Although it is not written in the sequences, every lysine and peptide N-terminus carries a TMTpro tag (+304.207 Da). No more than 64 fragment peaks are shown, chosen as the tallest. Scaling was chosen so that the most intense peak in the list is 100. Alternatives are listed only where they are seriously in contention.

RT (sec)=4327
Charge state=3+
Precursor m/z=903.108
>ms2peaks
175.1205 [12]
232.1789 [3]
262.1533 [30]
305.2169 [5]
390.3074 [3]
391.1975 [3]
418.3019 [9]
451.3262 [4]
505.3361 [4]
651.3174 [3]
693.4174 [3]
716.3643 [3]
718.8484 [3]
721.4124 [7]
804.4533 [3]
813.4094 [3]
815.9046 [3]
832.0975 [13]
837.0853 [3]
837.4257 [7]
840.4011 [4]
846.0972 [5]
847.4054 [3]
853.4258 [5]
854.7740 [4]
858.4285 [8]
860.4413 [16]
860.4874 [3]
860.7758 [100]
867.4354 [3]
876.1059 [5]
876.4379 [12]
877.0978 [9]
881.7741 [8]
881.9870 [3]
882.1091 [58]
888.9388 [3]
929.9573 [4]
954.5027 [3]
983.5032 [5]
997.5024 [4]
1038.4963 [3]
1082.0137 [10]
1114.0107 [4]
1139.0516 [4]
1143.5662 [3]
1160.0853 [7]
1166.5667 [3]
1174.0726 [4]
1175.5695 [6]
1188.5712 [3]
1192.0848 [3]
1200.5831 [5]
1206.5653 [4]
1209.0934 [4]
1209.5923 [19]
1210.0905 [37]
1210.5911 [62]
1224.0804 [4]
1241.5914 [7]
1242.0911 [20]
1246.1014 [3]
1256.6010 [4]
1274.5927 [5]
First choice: LSSEM[Oxidation]NTSTVNSAREELM[Oxidation]ESR
Probability: 90%
Mods: oxidation on M5 and oxidation on M18; Chemical formula: C101[13C]7H184N30[15N]2O44S2; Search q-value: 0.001; Source protein: Lamin-B1 (Lmnb1, P14733); Species: Mus musculus; Order not shown by the fragments: S3-E4, M5-T9, V10-E16, L17-M18
Peaks accounted for:
175.1205: y1
262.1533: y2
305.2169: whole tag
390.3074: a1
391.1975: y3
418.3019: b1
505.3361: b2
651.3174: y5
693.4174: a4
716.3643: y6-CH4SO
718.8484: y12²⁺
721.4124: b4
804.4533: b5-CH4SO
881.7741: precursor-CH4SO³⁺

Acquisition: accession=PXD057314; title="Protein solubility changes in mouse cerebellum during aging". Source organism: Mus musculus. Tissue fractions separated on short gels, in-gel trypsin digestion, TMT 18-plex labelling, pooling, basic pH RP offline fractionation, then nano C18 RP LC-MS/MS (90 min) on Orbitrap Exploris 480 in data-dependent HCD mode. Experimental condition: run type: fraction series; material: cerebellum; fraction: 42. Proteins were digested with trypsin. How were the spectra acquired? On Orbitrap Exploris 480, using HCD.